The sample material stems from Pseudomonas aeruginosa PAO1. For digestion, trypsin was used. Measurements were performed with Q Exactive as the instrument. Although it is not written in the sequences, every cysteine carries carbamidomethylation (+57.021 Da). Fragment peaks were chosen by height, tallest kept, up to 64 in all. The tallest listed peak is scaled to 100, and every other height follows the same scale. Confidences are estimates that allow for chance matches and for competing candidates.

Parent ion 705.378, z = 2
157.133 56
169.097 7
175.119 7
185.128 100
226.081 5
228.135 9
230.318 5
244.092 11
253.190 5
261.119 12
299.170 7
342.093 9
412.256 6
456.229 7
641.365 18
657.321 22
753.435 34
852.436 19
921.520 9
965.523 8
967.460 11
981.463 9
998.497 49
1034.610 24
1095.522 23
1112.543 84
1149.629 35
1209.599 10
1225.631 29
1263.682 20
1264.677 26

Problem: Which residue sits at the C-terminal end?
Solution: That is glutamine (Q).

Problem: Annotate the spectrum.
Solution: 261.119 [y2 +NQ]; 657.321 [y6]; 998.497 [y9 +GQR]; 1112.543 [y10 +N]; 1225.631 [y11 +I]; 185.128 [b2 +IA]; 412.256 [b4 +IN]; 753.435 [b7 +GQR]; 921.520 [b9 +PA]; 1034.610 [b10 +L]; 1149.629 [b11 +D]; 1263.682 [b12 +N]; 244.092 [y2-NH3]; 981.463 [y9-NH3]; 1095.522 [y10-NH3]; 157.133 [a2]; 169.097 [int. PA]; 228.135 [int. IN]; 299.170 [int. AIN]; 456.229 [int. NGQR]; 1264.677 [b12 13C]

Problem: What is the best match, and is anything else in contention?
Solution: IAINGQRPALDNQ
ID confidence: high

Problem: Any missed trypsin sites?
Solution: It has none.